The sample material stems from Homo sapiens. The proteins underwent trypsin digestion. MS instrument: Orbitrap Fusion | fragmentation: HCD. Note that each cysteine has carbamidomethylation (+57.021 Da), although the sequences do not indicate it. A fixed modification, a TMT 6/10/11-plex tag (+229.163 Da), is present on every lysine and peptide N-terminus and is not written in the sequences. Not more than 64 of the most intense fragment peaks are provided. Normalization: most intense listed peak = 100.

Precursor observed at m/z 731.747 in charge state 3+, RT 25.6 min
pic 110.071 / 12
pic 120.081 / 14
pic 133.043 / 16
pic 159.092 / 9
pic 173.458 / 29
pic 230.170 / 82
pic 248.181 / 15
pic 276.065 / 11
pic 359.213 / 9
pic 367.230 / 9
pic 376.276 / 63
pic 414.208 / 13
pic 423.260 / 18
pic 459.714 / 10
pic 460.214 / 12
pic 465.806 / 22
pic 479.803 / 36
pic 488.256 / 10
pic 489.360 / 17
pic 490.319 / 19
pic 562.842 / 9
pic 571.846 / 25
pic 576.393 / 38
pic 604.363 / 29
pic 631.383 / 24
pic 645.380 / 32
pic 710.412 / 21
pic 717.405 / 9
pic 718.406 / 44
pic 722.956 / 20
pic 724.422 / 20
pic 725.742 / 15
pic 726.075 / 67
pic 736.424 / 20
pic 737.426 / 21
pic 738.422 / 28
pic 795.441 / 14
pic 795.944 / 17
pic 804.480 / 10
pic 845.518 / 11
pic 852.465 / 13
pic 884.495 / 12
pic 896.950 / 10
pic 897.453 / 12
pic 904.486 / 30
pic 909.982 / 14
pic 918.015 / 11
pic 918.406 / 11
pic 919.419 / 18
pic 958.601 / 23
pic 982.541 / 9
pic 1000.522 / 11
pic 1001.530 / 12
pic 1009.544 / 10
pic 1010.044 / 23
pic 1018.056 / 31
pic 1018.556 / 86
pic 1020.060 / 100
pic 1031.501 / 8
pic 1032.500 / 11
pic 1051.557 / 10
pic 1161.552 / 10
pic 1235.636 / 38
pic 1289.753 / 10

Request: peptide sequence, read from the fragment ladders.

With m/z 731.747 and charge 3+, the precursor has a neutral mass of 2192.219 Da.

y ions in order from the C-terminus, measured from water plus a proton (19.018):
y1 376.276: +357.258 = K(+229.16)
y2 490.319: +114.043 = N
y3 604.363: +114.044 = N
y4 718.406: +114.043 = N
y5 904.486: +186.080 = W
y6 1051.557: +147.071 = F
y8 1235.636: +184.079 = tentatively P + S, order unknown
MH+ minus the last y ion: 957.59 = an unassigned stretch

b series, read from the N-terminus, beginning at a proton (1.007):
b1 359.213: +358.206 = E with the terminal +229.16
b2 488.256: +129.043 = E
b3 845.518: +357.262 = K(+229.16)
b4 958.601: +113.083 = L/I
b(n) 1289.753: +331.152 = an unassigned stretch

From these steps alone: EEKL<184.079>FWNNNK. L stands for leucine or isoleucine, which have the same mass.

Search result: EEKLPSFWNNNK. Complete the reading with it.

PS accounts for the 184.079 gap (calc. 184.085).
Total: 2192.220 Da calculated, 2192.219 Da from the precursor.

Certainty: firm
Ion assignments: immonium F (120.081), immonium W (159.092), cleaved tag (230.170), b1 (359.213), y1 (376.276), b3++ (423.260), b4++ (479.803), b2 (488.256), y2 (490.319), b6-H2O++ (562.842), b6++ (571.846), y3 (604.363), b7++ (645.380), y4 (718.406), precursor-H2O+++ (725.742), precursor-NH3+++ (726.075), b8++ (738.422), b9++ (795.441), b9++ M+1 (795.944), b3 (845.518), b10++ (852.465), y5 (904.486), y11++ (918.015), b4 (958.601), y6 (1051.557), y8 (1235.636), b7 (1289.753)